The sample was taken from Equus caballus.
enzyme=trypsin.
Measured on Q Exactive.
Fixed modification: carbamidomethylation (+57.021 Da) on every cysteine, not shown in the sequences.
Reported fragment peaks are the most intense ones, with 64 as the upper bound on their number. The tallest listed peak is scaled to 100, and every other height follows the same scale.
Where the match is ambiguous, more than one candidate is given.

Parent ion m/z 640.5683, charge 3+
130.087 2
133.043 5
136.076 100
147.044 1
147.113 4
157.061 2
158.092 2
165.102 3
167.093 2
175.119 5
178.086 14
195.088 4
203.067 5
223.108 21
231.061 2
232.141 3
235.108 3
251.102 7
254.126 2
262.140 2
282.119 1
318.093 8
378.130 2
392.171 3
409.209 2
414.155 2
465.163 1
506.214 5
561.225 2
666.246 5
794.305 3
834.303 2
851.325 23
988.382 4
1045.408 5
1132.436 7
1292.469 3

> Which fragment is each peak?
y1 +R at 175.119, y2 +G at 232.141, y3 +C at 392.171, y4 +N at 506.214, y5 +C at 666.246, y6 +Q at 794.305, y7 +G at 851.325, y8 +H at 988.382, y9 +G at 1045.408, y10 +S at 1132.436, y11 +C at 1292.469, b2 +YS at 251.102, y1-NH3 at 158.092, y7-NH3 at 834.303, a2 at 223.108, int GH-CO at 167.093, int GH at 195.088, int SD at 203.067, int DD at 231.061, int SGH at 282.119, int SDD at 318.093, int DDF at 378.130, int SDDF at 465.163, immonium C(cam) at 133.043, immonium Y at 136.076

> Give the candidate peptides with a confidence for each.
YSDDFCSGHGQCNCGR
Assignment confidence: 0.99
Also possible: none

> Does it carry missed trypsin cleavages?
Missed sites: 0.

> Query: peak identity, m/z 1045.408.
m/z: 1045.408 | Ion: y9 | Description: the last 9 residues (GHGQCNCGR), charge 1+

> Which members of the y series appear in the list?
y1, y2, y3, y4, y5, y6, y7, y8, y9, y10 and y11.

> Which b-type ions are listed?
b2.